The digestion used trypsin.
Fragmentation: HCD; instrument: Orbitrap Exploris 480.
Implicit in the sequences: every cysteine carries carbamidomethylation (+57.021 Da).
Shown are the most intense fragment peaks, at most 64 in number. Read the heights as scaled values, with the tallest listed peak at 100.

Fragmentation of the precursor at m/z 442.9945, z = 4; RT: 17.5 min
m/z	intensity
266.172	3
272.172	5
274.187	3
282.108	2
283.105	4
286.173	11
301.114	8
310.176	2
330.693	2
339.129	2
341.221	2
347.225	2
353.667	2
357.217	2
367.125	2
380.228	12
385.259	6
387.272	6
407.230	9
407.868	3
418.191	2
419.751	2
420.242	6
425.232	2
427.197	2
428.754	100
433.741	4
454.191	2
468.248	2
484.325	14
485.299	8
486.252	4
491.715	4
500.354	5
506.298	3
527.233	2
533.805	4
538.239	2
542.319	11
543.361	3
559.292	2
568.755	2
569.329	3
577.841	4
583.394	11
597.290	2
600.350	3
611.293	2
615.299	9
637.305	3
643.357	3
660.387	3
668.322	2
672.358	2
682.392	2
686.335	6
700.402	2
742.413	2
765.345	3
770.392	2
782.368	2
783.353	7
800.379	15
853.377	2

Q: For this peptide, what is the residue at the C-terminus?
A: Arginine, written R.

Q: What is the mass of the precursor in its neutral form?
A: By the relation M = (m/z − 1.00728) × 4, M is 1767.949 Da.

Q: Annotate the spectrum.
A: 266.172: y4^2, 660.387: y5, 330.693: y5^2, 380.228: y6^2, 428.754: y7^2, 286.173: y7^3, 485.299: y8^2, 542.319: y9^2, 577.841: y10^2, 357.217: b3, 486.252: b4, 615.299: b5, 686.335: b6, 800.379: b7, 643.357: y5-NH3, 419.751: y7-H2O^2, 420.242: y7-NH3^2, 533.805: y9-NH3^2, 569.329: y10-NH3^2, 468.248: b4-H2O, 597.290: b5-H2O, 668.322: b6-H2O, 782.368: b7-H2O, 783.353: b7-NH3, 682.392: internal-PVESLR

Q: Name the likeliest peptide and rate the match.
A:
- KVEEEANLPVESLRR [almost certain]
Looks chimeric with: RHDEVSEEATLVPYK/4 at m/z 443.98, with 310.176: y2, 407.230: y3, 506.298: y4, 538.239: b4, 637.305: b5, 853.377: b7